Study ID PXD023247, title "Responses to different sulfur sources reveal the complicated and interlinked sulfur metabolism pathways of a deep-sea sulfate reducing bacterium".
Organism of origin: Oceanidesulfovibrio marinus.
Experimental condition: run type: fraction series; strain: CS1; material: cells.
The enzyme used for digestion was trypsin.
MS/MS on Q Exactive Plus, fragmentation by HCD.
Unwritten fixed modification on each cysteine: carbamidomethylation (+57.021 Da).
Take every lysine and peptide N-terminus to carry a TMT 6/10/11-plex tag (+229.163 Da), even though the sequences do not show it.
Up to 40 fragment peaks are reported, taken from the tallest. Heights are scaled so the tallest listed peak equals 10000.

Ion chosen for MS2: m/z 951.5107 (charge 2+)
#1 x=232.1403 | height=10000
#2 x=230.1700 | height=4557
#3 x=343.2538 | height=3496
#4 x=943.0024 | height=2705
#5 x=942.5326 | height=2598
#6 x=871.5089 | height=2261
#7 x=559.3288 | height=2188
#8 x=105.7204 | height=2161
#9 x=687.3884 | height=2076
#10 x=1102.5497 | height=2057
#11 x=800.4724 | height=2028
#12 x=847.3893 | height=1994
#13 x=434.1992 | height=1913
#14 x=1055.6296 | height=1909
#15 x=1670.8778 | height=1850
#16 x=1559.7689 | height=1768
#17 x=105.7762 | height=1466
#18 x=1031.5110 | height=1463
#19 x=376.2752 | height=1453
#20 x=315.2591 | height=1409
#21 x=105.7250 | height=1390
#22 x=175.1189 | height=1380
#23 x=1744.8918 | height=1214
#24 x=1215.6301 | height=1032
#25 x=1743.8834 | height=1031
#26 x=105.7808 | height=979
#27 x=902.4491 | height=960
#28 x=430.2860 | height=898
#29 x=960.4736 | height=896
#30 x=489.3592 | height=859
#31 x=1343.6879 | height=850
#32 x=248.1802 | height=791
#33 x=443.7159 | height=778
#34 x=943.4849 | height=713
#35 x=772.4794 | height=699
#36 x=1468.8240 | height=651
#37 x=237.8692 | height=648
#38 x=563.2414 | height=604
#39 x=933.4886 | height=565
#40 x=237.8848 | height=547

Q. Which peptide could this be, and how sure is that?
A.
1. LSEQLAAIGNIESDGR (high, 99%)

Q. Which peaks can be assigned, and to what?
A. 175.1189: y1, 232.1403: y2, 434.1992: y4, 563.2414: y5, 847.3893: y8, 960.4736: y9, 1031.5110: y10, 1102.5497: y11, 1215.6301: y12, 1343.6879: y13, 1559.7689: y15, 343.2538: b1, 430.2860: b2, 559.3288: b3, 687.3884: b4, 800.4724: b5, 871.5089: b6, 1055.6296: b8, 1468.8240: b12, 1670.8778: b14, 315.2591: a1, 772.4794: a5, 943.0024: precursor-NH3²⁺, 230.1700: tag ion

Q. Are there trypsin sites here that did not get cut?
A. Zero missed sites.

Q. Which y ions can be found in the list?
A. y1, y2, y4, y5, y8, y9, y10, y11, y12, y13 and y15.

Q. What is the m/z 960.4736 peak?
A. That peak, m/z 960.4736, is y9: the last 9 residues (IGNIESDGR), charge 1+.